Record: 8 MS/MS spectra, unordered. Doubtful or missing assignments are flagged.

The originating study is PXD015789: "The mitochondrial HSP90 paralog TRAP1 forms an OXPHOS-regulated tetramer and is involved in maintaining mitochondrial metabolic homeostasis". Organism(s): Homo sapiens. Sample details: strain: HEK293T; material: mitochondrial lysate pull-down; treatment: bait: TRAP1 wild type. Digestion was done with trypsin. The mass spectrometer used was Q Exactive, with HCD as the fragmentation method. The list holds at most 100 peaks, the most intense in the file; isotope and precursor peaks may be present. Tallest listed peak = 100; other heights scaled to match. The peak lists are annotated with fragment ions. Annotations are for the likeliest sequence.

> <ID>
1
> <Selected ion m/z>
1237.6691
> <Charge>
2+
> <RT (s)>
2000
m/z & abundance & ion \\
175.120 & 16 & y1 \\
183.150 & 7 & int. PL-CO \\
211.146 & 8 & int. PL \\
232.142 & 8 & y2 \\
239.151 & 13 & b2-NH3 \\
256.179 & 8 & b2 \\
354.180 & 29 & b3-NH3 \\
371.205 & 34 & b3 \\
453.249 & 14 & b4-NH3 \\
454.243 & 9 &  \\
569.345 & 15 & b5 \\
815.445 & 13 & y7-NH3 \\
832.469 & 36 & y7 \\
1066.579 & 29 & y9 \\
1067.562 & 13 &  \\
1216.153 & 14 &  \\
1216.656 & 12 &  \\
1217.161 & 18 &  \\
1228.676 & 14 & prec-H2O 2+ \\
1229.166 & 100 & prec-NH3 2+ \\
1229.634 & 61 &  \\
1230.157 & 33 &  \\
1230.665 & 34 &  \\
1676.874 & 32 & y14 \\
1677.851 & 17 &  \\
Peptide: VRDVVTKYSNFVSFPLYLNGR (confidence 0.90)

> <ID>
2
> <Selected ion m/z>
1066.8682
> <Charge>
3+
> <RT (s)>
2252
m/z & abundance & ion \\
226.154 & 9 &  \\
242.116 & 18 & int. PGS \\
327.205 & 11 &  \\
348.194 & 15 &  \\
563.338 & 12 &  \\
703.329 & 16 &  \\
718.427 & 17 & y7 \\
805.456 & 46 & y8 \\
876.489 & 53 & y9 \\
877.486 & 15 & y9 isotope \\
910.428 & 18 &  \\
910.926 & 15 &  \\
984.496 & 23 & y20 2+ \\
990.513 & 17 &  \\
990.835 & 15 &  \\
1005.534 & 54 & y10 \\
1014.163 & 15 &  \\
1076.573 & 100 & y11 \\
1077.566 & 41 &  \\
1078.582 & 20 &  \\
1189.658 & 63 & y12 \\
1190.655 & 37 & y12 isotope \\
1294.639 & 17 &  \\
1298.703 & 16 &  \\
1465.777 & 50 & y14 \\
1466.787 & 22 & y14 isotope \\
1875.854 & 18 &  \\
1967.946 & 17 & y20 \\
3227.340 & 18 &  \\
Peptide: SAAPGSLGYQWLSDGSGVFEIAEASGVRTGTK (confidence 0.90)

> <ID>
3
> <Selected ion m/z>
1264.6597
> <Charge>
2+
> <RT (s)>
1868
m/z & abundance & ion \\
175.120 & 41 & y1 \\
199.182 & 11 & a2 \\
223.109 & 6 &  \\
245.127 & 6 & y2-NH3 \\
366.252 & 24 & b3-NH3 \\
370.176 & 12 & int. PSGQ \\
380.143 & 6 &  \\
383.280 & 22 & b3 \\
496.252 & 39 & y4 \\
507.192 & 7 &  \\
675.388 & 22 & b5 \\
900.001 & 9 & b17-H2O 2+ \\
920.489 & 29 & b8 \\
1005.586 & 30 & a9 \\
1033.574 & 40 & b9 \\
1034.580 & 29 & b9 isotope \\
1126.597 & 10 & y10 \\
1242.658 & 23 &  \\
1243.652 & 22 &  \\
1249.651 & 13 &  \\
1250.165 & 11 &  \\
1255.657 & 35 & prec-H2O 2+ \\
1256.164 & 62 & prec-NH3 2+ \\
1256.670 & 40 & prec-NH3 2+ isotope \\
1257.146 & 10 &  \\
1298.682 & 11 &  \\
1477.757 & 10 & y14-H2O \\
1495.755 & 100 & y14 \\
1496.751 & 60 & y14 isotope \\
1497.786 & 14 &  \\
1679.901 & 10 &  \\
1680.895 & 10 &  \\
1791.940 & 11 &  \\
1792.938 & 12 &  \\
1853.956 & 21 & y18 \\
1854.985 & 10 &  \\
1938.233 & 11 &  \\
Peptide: LLRYESSALPSGQLTSLSEYASR (confidence 0.90)

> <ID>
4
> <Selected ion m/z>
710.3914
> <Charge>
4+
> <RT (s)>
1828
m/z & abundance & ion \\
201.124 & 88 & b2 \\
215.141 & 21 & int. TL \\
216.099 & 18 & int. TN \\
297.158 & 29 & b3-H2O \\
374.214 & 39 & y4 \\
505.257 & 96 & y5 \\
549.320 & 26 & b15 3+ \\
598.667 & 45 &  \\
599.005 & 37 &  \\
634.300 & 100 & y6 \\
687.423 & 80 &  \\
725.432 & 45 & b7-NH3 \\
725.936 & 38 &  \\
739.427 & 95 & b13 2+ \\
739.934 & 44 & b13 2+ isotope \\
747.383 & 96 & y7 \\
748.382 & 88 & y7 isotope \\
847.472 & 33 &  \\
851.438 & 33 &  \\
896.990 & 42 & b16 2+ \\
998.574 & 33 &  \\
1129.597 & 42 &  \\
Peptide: VTNVKVTLRLDTHPAM[+15.9949]VTVLEMGAAR (confidence 0.90)

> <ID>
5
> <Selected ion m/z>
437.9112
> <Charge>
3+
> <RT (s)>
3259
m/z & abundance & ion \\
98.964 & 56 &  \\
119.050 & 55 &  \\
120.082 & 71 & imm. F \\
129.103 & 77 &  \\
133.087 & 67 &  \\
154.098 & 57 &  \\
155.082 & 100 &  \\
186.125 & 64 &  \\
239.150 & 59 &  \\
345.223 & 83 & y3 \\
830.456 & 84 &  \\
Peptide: KTHNEPFLAVR (confidence 0.50)

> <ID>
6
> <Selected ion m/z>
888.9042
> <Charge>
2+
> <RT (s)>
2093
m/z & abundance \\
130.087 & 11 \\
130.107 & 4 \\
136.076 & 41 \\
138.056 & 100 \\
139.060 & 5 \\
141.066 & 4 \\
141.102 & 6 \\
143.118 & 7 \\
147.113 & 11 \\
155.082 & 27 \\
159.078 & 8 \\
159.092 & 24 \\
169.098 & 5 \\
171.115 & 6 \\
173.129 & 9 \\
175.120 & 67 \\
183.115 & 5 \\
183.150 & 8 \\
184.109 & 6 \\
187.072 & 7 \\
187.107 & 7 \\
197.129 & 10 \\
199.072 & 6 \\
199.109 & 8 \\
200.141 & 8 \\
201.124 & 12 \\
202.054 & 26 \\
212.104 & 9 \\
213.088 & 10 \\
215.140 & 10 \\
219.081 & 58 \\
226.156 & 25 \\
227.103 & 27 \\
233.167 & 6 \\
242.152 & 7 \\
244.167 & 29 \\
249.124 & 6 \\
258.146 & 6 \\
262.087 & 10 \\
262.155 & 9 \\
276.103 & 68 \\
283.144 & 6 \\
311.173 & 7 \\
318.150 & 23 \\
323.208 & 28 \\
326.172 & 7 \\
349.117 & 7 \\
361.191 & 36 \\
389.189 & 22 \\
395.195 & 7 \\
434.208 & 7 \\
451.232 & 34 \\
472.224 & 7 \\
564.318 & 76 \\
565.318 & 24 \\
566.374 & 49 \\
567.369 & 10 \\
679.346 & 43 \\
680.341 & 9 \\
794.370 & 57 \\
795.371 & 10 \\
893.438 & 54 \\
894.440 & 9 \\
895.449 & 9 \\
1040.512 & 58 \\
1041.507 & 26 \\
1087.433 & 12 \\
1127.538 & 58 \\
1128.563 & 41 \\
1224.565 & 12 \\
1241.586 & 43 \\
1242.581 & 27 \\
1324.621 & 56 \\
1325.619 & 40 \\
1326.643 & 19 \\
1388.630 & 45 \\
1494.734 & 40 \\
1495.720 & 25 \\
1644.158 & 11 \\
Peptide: unknown

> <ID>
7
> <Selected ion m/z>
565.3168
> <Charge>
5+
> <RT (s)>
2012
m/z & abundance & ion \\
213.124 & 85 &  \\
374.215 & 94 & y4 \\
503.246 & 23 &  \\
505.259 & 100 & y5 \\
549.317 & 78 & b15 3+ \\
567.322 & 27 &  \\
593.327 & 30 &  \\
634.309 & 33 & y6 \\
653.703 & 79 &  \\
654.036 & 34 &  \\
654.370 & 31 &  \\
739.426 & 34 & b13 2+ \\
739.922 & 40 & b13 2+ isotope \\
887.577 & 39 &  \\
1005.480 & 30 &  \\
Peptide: VTNVKVTLRLDTHPAMVTVLEMGAAR (confidence 0.60)

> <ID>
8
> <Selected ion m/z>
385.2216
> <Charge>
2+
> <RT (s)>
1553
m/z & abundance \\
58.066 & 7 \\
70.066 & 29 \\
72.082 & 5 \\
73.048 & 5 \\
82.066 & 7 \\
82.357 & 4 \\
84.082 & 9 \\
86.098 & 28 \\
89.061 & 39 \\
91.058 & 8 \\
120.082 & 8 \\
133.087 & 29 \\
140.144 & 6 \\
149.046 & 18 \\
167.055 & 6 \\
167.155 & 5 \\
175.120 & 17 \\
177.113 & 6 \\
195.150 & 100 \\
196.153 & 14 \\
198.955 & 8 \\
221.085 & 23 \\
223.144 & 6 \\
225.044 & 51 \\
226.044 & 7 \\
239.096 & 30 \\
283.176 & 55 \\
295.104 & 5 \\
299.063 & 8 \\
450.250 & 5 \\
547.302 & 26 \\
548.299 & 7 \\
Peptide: unassigned